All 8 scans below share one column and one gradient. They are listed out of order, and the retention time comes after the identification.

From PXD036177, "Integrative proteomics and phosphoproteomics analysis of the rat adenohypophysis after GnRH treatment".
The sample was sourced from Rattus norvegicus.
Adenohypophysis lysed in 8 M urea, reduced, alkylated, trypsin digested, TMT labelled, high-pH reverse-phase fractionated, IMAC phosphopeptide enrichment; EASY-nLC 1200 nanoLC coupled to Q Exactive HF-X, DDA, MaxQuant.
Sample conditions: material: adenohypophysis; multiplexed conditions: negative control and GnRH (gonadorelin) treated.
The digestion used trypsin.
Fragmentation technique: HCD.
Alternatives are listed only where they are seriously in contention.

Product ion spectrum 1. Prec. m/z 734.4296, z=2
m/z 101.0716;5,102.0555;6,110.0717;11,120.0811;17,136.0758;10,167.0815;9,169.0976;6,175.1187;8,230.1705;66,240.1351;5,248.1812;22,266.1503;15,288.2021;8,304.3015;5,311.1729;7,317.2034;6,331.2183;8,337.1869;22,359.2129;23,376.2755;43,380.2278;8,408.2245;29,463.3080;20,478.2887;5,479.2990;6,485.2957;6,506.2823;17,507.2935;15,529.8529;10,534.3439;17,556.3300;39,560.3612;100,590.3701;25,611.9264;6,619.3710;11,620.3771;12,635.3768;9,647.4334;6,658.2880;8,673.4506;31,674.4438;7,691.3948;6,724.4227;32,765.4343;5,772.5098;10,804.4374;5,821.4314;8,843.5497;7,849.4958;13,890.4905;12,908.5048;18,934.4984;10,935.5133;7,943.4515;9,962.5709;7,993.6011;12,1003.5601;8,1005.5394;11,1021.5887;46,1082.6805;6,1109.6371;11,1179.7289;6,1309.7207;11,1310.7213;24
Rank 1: (tmt)-EFLDSLASK(tmt) (99%)
Assignments:
| m/z | ion |
|---|---|
| 376.2755 | y1 |
| 463.3080 | y2 |
| 534.3439 | y3 |
| 647.4334 | y4 |
| 849.4958 | y6 |
| 962.5709 | y7 |
| 1109.6371 | y8 |
| 359.2129 | b1 |
| 506.2823 | b2 |
| 619.3710 | b3 |
| 821.4314 | b5 |
| 934.4984 | b6 |
| 1005.5394 | b7 |
| 331.2183 | a1 |
| 478.2887 | a2 |
| 102.0555 | immonium E |
| 120.0811 | immonium F |
| 230.1705 | intact tag |
Further peaks fit a co-eluting peptide: (tmt)-SPAAPAPSLPPAAAVLPSK(tmt) (3+), giving b3 485.2957, b4 556.3300, y3 560.3612, b6 724.4227, y5 772.5098, y6 843.5497, b8 908.5048, b9 1021.5887, y9 1082.6805, y10 1179.7289
Recorded at 46.4 min

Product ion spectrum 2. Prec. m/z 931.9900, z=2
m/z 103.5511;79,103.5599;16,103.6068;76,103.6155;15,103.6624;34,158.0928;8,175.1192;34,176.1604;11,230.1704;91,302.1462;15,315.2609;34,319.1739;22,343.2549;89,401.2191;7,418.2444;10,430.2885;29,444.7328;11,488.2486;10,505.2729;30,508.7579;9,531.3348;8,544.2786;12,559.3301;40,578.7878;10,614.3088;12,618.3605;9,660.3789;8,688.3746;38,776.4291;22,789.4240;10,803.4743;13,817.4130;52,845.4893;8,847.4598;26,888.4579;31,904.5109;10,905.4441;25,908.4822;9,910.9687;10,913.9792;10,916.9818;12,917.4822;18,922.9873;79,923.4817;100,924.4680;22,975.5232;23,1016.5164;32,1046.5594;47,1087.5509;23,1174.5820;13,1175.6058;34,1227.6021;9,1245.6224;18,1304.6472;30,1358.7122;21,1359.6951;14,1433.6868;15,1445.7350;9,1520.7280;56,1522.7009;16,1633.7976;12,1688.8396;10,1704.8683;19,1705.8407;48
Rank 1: (tmt)-LSEEEAQASAISVGSR (99%)
Assignments:
| m/z | ion |
|---|---|
| 175.1192 | y1 |
| 319.1739 | y3 |
| 418.2444 | y4 |
| 505.2729 | y5 |
| 618.3605 | y6 |
| 776.4291 | y8 |
| 847.4598 | y9 |
| 975.5232 | y10 |
| 1046.5594 | y11 |
| 1175.6058 | y12 |
| 1304.6472 | y13 |
| 1433.6868 | y14 |
| 1520.7280 | y15 |
| 343.2549 | b1 |
| 430.2885 | b2 |
| 559.3301 | b3 |
| 688.3746 | b4 |
| 817.4130 | b5 |
| 888.4579 | b6 |
| 1016.5164 | b7 |
| 1087.5509 | b8 |
| 1174.5820 | b9 |
| 1245.6224 | b10 |
| 1358.7122 | b11 |
| 1445.7350 | b12 |
| 1688.8396 | b15 |
| 158.0928 | y1-NH3 |
| 302.1462 | y3-NH3 |
| 401.2191 | y4-NH3 |
| 488.2486 | y5-NH3 |
| 1227.6021 | b10-H2O |
| 315.2609 | a1 |
| 531.3348 | a3 |
| 660.3789 | a4 |
| 789.4240 | a5 |
| 922.9873 | parent-H2O++ |
| 923.4817 | parent-NH3++ |
| 230.1704 | intact tag |
Recorded at 33.4 min

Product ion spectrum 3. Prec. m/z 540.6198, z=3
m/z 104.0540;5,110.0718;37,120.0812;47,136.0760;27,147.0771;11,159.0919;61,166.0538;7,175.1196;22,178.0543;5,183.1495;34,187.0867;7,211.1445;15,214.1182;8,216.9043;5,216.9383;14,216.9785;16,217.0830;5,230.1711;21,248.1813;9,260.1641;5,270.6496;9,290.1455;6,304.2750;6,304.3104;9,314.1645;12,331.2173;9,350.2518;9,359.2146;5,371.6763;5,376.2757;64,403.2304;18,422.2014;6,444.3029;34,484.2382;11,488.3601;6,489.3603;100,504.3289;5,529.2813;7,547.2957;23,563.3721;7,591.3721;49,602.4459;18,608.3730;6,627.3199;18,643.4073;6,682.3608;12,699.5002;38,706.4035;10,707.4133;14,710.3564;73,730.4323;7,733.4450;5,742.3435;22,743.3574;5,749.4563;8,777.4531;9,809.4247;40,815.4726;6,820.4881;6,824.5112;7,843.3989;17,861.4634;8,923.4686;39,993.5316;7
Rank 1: (tmt)-TIFWTDSHLDR (99%)
Assignments:
| m/z | ion |
|---|---|
| 175.1196 | y1 |
| 290.1455 | y2 |
| 403.2304 | y3 |
| 270.6496 | y4++ |
| 627.3199 | y5 |
| 314.1645 | y5++ |
| 742.3435 | y6 |
| 371.6763 | y6++ |
| 843.3989 | y7 |
| 422.2014 | y7++ |
| 331.2173 | b1 |
| 444.3029 | b2 |
| 591.3721 | b3 |
| 777.4531 | b4 |
| 993.5316 | b6 |
| 563.3721 | a3 |
| 749.4563 | a4 |
| 110.0718 | immonium H |
| 120.0812 | immonium F |
| 159.0919 | immonium W |
| 230.1711 | intact tag |
Recorded at 40.3 min

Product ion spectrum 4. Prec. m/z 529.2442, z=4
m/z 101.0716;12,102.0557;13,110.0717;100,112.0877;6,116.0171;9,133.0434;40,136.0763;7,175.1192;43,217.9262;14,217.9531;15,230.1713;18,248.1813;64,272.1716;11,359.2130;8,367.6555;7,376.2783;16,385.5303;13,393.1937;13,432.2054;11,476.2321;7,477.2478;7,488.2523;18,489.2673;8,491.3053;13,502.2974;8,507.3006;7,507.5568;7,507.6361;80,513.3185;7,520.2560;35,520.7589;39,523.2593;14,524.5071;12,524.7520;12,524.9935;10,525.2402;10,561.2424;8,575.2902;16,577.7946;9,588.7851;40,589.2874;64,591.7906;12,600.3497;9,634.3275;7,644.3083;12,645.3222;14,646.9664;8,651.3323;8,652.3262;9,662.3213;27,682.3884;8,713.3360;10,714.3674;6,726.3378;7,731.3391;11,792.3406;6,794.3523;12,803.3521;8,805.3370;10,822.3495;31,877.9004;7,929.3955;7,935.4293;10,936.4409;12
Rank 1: (tmt)-C(cam)ERLPC(cam)HENQEC(cam)PR (99%)
Assignments:
| m/z | ion |
|---|---|
| 175.1192 | y1 |
| 272.1716 | y2 |
| 432.2054 | y3 |
| 561.2424 | y4 |
| 803.3521 | y6 |
| 523.2593 | b6++ |
| 591.7906 | b7++ |
| 713.3360 | b9++ |
| 524.9935 | parent-NH3++++ |
| 101.0716 | immonium Q |
| 102.0557 | immonium E |
| 110.0717 | immonium H |
| 112.0877 | immonium R-NH3 |
| 133.0434 | immonium C(cam) |
| 230.1713 | intact tag |
| 525.2402 | parent-NH3++++ isotope |
Recorded at 11.4 min

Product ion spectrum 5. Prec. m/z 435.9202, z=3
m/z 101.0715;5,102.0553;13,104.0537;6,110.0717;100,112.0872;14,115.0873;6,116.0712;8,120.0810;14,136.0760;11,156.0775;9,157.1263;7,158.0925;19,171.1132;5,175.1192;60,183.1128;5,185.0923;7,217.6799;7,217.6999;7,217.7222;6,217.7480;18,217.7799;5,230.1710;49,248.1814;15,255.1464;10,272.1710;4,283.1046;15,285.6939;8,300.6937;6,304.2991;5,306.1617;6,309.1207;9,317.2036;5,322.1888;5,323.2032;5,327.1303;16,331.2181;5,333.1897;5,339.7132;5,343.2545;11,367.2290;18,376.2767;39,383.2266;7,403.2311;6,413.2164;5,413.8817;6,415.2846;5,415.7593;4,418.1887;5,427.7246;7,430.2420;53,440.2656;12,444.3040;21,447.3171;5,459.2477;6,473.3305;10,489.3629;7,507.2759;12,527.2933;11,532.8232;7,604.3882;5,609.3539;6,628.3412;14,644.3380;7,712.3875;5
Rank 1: (tmt)-ITPHTSPAPR (99%)
Assignments:
| m/z | ion |
|---|---|
| 175.1192 | y1 |
| 272.1710 | y2 |
| 440.2656 | y4 |
| 527.2933 | y5 |
| 628.3412 | y6 |
| 343.2545 | b1 |
| 444.3040 | b2 |
| 339.7132 | b4++ |
| 158.0925 | y1-NH3 |
| 255.1464 | y2-NH3 |
| 306.1617 | y6-NH3++ |
| 430.2420 | parent-NH3+++ |
| 185.0923 | int. SP |
| 110.0717 | immonium H |
| 112.0872 | immonium R-NH3 |
| 230.1710 | intact tag |
Recorded at 14.5 min

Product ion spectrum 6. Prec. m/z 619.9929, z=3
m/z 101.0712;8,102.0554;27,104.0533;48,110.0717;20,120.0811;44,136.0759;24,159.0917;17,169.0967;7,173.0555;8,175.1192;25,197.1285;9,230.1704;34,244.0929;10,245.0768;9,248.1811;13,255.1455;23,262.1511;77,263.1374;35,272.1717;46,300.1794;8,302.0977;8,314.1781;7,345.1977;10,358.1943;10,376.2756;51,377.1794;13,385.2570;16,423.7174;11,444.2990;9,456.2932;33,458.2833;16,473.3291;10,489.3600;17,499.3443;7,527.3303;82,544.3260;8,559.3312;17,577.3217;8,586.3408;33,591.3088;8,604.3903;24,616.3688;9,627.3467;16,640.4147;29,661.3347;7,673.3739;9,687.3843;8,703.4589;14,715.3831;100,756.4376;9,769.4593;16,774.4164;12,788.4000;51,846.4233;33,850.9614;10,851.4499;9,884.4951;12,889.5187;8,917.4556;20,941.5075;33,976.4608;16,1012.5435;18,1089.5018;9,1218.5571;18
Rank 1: (tmt)-DLQEMAGDEIAALPR (99%)
Assignments:
| m/z | ion |
|---|---|
| 175.1192 | y1 |
| 272.1717 | y2 |
| 385.2570 | y3 |
| 456.2932 | y4 |
| 527.3303 | y5 |
| 640.4147 | y6 |
| 769.4593 | y7 |
| 941.5075 | y9 |
| 1012.5435 | y10 |
| 345.1977 | b1 |
| 458.2833 | b2 |
| 586.3408 | b3 |
| 715.3831 | b4 |
| 846.4233 | b5 |
| 917.4556 | b6 |
| 1089.5018 | b8 |
| 1218.5571 | b9 |
| 255.1455 | y2-NH3 |
| 687.3843 | a4 |
| 173.0555 | int. GD |
| 244.0929 | int. AGD |
| 245.0768 | int. DE |
| 302.0977 | int. GDE |
| 101.0712 | immonium Q |
| 102.0554 | immonium E |
| 104.0533 | immonium M |
| 230.1704 | intact tag |
Recorded at 47.0 min

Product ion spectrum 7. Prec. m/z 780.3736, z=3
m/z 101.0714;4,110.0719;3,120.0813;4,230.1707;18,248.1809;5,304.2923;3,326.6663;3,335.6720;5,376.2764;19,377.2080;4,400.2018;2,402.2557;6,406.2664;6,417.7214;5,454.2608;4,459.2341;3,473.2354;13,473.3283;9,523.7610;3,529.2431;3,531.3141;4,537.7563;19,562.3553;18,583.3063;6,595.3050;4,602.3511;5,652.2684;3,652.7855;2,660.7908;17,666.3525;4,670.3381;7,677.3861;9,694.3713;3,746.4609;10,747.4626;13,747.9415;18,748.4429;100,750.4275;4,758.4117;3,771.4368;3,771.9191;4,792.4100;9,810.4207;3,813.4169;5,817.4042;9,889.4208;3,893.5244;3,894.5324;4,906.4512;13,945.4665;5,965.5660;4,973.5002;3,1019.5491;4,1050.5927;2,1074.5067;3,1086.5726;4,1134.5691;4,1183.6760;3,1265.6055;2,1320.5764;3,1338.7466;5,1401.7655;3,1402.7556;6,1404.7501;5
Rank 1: (tmt)-SHESFQEMDLNDDWK(tmt) (99%)
Assignments:
| m/z | ion |
|---|---|
| 376.2764 | y1 |
| 562.3553 | y2 |
| 677.3861 | y3 |
| 792.4100 | y4 |
| 906.4512 | y5 |
| 1134.5691 | y7 |
| 1265.6055 | y8 |
| 454.2608 | b2 |
| 583.3063 | b3 |
| 670.3381 | b4 |
| 335.6720 | b4++ |
| 817.4042 | b5 |
| 945.4665 | b6 |
| 473.2354 | b6++ |
| 1074.5067 | b7 |
| 537.7563 | b7++ |
| 1320.5764 | b9 |
| 660.7908 | b9++ |
| 889.4208 | y5-NH3 |
| 326.6663 | b4-H2O++ |
| 400.2018 | b5-H2O++ |
| 529.2431 | b7-NH3++ |
| 101.0714 | immonium Q |
| 110.0719 | immonium H |
| 120.0813 | immonium F |
| 230.1707 | intact tag |
Recorded at 40.5 min

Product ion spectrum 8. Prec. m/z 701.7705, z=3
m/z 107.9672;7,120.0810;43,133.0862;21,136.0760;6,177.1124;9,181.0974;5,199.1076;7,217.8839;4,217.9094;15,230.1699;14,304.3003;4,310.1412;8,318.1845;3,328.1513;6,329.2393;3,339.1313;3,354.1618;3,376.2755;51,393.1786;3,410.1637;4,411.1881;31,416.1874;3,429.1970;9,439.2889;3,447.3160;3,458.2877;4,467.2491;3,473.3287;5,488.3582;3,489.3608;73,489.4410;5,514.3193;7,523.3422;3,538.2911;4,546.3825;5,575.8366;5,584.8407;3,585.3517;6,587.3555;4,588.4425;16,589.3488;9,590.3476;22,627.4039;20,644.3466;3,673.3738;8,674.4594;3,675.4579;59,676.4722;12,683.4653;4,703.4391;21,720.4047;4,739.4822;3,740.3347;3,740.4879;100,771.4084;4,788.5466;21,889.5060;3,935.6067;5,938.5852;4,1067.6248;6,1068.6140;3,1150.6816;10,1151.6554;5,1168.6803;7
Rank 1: (tmt)-VNALLPTETFISVIK(tmt) (99%)
Assignments:
| m/z | ion |
|---|---|
| 376.2755 | y1 |
| 489.3608 | y2 |
| 675.4579 | y4 |
| 788.5466 | y5 |
| 935.6067 | y6 |
| 329.2393 | b1 |
| 514.3193 | b3 |
| 627.4039 | b4 |
| 740.4879 | b5 |
| 938.5852 | b7 |
| 1067.6248 | b8 |
| 1168.6803 | b9 |
| 1151.6554 | b9-NH3 |
| 181.0974 | int. PT-H2O |
| 199.1076 | int. PT |
| 310.1412 | int. PTE-H2O |
| 328.1513 | int. PTE |
| 429.1970 | int. PTET |
| 120.0810 | immonium F |
| 230.1699 | intact tag |
Recorded at 55.3 min